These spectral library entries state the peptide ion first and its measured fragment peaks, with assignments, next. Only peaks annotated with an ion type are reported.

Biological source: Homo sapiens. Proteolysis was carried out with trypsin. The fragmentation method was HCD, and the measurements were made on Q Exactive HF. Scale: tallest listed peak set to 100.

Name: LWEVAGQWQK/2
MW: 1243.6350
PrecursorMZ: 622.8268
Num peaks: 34
129.066 6 internal-AG
129.102 19 y1-H2O
130.086 12 y1-NH3
147.113 21 y1
159.092 38 W immonium
186.088 4 internal-GQ
201.124 8 internal-EV-CO
229.118 3 internal-EV
257.123 13 internal-AGQ
257.161 11 y2-H2O
258.144 13 y2-NH3
272.176 87 a2
275.172 14 y2
282.144 5 internal-EVA-H2O
288.135 4 internal-WE-CO
298.118 7 internal-WE-H2O
300.152 6 internal-EVA
300.171 100 b2
315.145 16 internal-QW
316.129 24 internal-WE
356.192 7 internal-VAGQ
415.197 8 internal-WEV
429.213 29 b3
443.203 8 internal-QWQ
461.250 29 y3
572.284 4 y4-NH3
589.309 7 y4
629.307 4 y5-NH3
646.330 47 y5
717.367 68 y6
816.435 55 y7
927.467 21 y8-H2O
945.478 93 y8
1131.567 6 y9
ID confidence: 99%

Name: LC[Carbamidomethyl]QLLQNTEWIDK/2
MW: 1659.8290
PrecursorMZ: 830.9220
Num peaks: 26
129.102 43 y1-H2O
130.086 22 y1-NH3
133.043 18 C(cam) immonium
147.113 45 y1
159.092 31 W immonium
246.127 20 a2
262.140 66 y2
274.122 75 b2
355.235 14 internal-QLL
375.224 30 y3
402.180 100 b3
487.270 15 a4
515.265 39 b4
561.304 46 y4
685.361 12 y11-H2O++
690.350 12 y5
791.391 18 y6
888.410 8 y7-NH3
905.437 41 y7
1015.492 28 y8-H2O
1016.478 41 y8-NH3
1033.498 44 y8
1146.579 59 y9
1259.662 42 y10
1370.698 15 y11-NH3
1387.733 17 y11
ID confidence: 99%

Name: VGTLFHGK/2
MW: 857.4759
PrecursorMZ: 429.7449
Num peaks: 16
120.081 12 F immonium
129.102 100 a2
130.086 16 y1-NH3
147.113 15 y1
157.097 27 b2
204.134 28 y2
240.134 19 b3-H2O
258.145 16 b3
323.182 10 y3-H2O
341.193 60 y3
342.695 11 y6-H2O++
371.206 29 y7-H2O++
488.259 41 y4
702.393 26 y6
741.404 33 y7-H2O
759.414 74 y7
ID confidence: 99%

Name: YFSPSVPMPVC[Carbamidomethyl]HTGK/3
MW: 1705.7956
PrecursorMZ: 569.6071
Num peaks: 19
120.081 64 F immonium
129.102 54 y1-H2O
130.086 17 y1-NH3
133.043 22 C(cam) immonium
136.076 100 Y immonium
147.113 29 y1
254.113 23 internal-SPS-H2O
266.150 12 internal-PSV-H2O
272.124 8 internal-SPS
283.144 48 a2
284.161 7 internal-PSV
311.139 18 b2
399.700 15 y7++
442.240 9 y4
602.272 14 y5
701.340 5 y6
780.378 8 y7-H2O
798.392 47 y7
1026.485 42 y9
ID confidence: 99%

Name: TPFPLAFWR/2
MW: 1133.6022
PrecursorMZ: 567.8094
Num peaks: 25
120.081 95 F immonium
158.092 3 y1-NH3
159.092 4 W immonium
171.113 26 a2
175.119 12 y1
181.097 2 b2-H2O
183.149 20 internal-PL-CO
185.128 2 internal-LA
199.108 25 b2
211.144 11 internal-PL
217.133 21 internal-PF-CO
245.129 14 internal-PF
282.181 4 internal-PLA
328.165 5 b3-H2O
344.172 2 y2-NH3
346.176 11 b3
361.197 2 y2
395.224 22 y6++
429.249 3 internal-FPLA
508.265 5 y3
579.303 19 y4
692.387 18 y5
789.440 100 y6
936.508 23 y7
1033.561 3 y8
ID confidence: 99%